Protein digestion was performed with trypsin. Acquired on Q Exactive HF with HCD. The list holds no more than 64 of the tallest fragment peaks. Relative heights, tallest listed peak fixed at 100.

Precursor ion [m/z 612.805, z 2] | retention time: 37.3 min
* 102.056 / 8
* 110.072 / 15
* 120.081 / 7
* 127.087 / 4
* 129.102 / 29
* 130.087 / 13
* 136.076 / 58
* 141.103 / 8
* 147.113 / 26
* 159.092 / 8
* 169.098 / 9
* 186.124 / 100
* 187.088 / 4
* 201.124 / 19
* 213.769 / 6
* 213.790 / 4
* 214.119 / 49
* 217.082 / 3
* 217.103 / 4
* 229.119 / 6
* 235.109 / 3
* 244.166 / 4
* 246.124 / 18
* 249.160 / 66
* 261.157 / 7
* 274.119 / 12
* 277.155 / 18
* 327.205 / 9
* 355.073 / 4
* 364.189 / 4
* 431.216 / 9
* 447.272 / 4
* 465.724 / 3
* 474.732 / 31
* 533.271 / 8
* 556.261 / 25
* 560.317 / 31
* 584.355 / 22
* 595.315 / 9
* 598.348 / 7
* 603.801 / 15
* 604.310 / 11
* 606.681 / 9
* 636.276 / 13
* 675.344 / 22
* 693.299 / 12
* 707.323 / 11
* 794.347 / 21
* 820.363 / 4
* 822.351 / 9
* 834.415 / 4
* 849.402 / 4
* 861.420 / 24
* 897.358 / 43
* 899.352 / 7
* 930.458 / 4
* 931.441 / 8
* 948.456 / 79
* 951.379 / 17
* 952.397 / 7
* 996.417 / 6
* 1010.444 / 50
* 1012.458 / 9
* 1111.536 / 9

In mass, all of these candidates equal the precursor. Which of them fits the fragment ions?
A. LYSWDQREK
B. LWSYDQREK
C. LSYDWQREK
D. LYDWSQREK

A: LYSWDQREK.

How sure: 0.99
Identified fragments: [(948.46, "y7"), (249.16, "a2"), (136.08, "Y immonium"), (560.32, "y4"), (474.73, "y7²⁺"), (129.10, "y1-H2O"), (147.11, "y1"), (556.26, "y8²⁺"), (861.42, "y6"), (675.34, "y5"), (277.16, "b2"), (246.12, "int. SW-CO"), (603.80, "p-H2O²⁺"), (130.09, "y1-NH3"), (274.12, "int. SW"), (1111.54, "y8"), (431.22, "y6²⁺"), (159.09, "W immonium"), (102.06, "E immonium"), (931.44, "b7-H2O"), (364.19, "b3"), (930.46, "y7-H2O"), (465.72, "y7-H2O²⁺")]
Probable co-eluting peptide: NVLCSACSGQGGK (2+), giving b2 214.12, y3 261.16, b3 327.21, y6 533.27, y7 636.28, y9 794.35, y10 897.36, y11 1010.44